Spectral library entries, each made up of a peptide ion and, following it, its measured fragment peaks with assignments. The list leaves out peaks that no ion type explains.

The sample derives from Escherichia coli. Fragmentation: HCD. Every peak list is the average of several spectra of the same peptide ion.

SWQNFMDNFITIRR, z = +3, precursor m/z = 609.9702
159.093 30 W immonium
175.120 50 y1
246.126 100 a2
274.121 49 b2
460.281 66 y7++
517.796 17 y8++
583.315 29 y9++
656.850 34 y10++
705.359 14 y11-NH3++
713.870 87 y11++
768.897 25 y12-H2O++
769.390 91 y12-NH3++
777.901 87 y12++
Confidence: very high, 99%

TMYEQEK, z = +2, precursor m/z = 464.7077
101.072 6 Q immonium
101.108 5 K immonium
102.055 3 E immonium
129.103 100 y1-H2O
130.087 14 y1-NH3
136.076 17 Y immonium
147.113 22 y1
205.101 21 a2
233.096 3 b2
258.149 5 y2-H2O
276.156 4 y2
386.204 5 y3-H2O
387.188 6 y3-NH3
404.214 3 y3
421.173 3 YEQ internal
515.247 3 y4-H2O
533.257 5 y4
696.321 23 y5
827.361 4 y6
Confidence: very high, 99%